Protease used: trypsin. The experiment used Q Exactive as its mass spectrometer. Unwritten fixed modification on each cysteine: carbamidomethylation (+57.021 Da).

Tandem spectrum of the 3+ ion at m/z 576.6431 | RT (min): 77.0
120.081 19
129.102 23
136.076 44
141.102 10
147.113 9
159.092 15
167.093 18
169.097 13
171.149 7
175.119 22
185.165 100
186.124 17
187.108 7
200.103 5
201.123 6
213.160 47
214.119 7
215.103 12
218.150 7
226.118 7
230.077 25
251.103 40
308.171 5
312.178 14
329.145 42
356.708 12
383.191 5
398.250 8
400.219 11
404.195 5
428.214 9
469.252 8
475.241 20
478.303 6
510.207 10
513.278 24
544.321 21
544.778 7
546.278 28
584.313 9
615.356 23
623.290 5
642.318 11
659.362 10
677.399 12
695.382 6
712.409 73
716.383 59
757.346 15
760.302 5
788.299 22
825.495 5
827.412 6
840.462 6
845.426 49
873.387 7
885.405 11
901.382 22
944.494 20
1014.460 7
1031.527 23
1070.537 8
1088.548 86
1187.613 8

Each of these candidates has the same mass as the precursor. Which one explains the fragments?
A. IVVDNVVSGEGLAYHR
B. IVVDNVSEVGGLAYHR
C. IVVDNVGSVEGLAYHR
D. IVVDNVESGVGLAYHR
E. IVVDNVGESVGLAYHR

Choice C, IVVDNVGSVEGLAYHR. Number of matched b and y ions: 11 for A, 10 for B, 13 for C, 10 for D and 11 for E.

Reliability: 0.99
Annotation:
175.119: y_1
312.178: y_2
475.241: y_3
546.278: y_4
659.362: y_5
716.383: y_6
845.426: y_7
944.494: y_8
1031.527: y_9
1088.548: y_10
544.778: y_10²⁺
1187.613: y_11
213.160: b_2
827.412: y_7-H2O
1070.537: y_10-H2O
185.165: a_2
169.097: SV-H2O internal
186.124: NV-CO internal
187.108: SV internal
214.119: NV internal
215.103: VD internal
230.077: DN internal
329.145: VDN internal
428.214: VVDN internal
136.076: imm Y